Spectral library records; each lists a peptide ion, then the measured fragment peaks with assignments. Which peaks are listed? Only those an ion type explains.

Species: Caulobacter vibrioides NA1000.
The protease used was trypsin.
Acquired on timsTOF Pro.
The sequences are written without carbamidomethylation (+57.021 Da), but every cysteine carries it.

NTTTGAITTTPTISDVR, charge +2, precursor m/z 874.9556
216.10	5	b2
274.18	13	y2
299.14	14	b3-H2O
317.14	7	b3
343.20	6	int. TGAI
389.22	5	y3
400.18	43	b4-H2O
418.19	9	b4
457.20	14	b5-H2O
475.21	11	b5
476.25	25	y4
518.26	15	a6
528.24	62	b6-H2O
529.23	24	b6-NH3
546.25	56	b6
631.34	28	a7
641.33	34	b7-H2O
642.31	21	b7-NH3
659.33	51	b7
690.38	11	y6
742.36	22	b8-H2O
760.38	23	b8
767.40	10	y15²⁺
787.43	92	y7
843.41	12	b9-H2O
888.48	61	y8
944.47	19	b10-H2O
962.47	11	b10
989.53	28	y9
1090.57	100	y10
1203.66	39	y11
1255.66	8	b13-H2O
1331.72	13	y13
1533.81	13	y15
Match probability: 99%

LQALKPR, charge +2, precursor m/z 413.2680
272.18	19	y2
292.70	4	y5²⁺
296.16	4	b3-NH3
313.19	5	b3
348.21	19	y6-NH3²⁺
400.27	11	y3
496.32	5	y4-NH3
513.35	35	y4
567.37	3	y5-NH3
584.39	100	y5
695.42	27	y6-NH3
712.45	35	y6
Match probability: 99%

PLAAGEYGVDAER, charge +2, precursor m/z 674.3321
211.14	5	b2
282.18	11	b3
325.22	2	a4
353.22	18	b4
375.20	9	y3
410.24	4	b5
490.23	4	y4
539.28	7	b6
569.25	2	y11²⁺
589.29	6	y5
629.30	2	y6-NH3
646.31	27	y6
702.34	6	b7
809.38	20	y7
858.43	1	b9
938.42	7	y8
973.47	1	b10
995.44	26	y9
1066.47	24	y10
1137.52	35	y11
1250.60	8	y12
1347.65	100	precursor
Match probability: 99%

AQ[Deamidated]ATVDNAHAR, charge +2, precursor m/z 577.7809
246.15	7	y2
345.18	5	a4
355.16	11	b4-H2O
373.17	8	b4
383.21	22	y3
391.70	6	y7²⁺
433.22	9	y8-H2O²⁺
454.25	7	y4
477.74	40	y9²⁺
533.26	5	y10-H2O²⁺
568.30	35	y5
568.78	10	precursor-H2O²⁺
683.32	100	y6
765.37	10	y7-NH3
772.35	6	b8
782.39	70	y7
865.42	4	y8-H2O
883.44	53	y8
954.47	40	y9
980.44	4	b10
1066.50	15	y10-NH3
1154.55	85	precursor
Match probability: 98%